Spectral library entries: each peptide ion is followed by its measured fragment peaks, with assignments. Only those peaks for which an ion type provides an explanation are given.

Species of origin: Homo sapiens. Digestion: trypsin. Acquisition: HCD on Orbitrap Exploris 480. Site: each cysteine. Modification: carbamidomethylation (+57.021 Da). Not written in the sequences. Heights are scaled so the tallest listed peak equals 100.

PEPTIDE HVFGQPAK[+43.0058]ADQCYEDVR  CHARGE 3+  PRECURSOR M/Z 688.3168
110.071 21 Imm-H
175.118 16 y1+
209.140 15 a2+
237.134 23 b2+
274.187 40 y2+
333.670 17 b6++
369.191 12 b7++
518.257 15 y4+
569.282 100 b5+
681.319 30 y5+
737.375 28 b7+
841.348 37 y6+
952.373 11 y7-NH3+
969.408 26 y7+
1084.436 34 y8+
1155.468 46 y9+
Confidence in the match: 0.90

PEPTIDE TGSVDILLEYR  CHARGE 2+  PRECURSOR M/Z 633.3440
136.075 28 Imm-Y
159.077 28 b2+
175.119 34 y1+
228.099 21 b3-H2O+
246.108 25 b3+
338.184 18 y2+
467.224 24 y3+
580.311 48 y4+
693.394 70 y5+
806.475 36 y6+
921.501 100 y7+
1020.571 22 y8+
Confidence in the match: 0.99

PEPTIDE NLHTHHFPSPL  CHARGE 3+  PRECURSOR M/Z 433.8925
110.072 31 Imm-H
120.081 28 Imm-F
157.098 10 internal PS-CO
185.093 11 internal PS
200.140 17 a2+
229.155 66 y2+
365.194 7 b3+
370.685 32 b6++
444.219 66 b7++
527.256 100 b9-H2O++
536.262 77 b9++
603.300 10 b5+
712.365 6 a6+
740.358 28 b6+
887.438 18 b7+
Confidence in the match: 0.95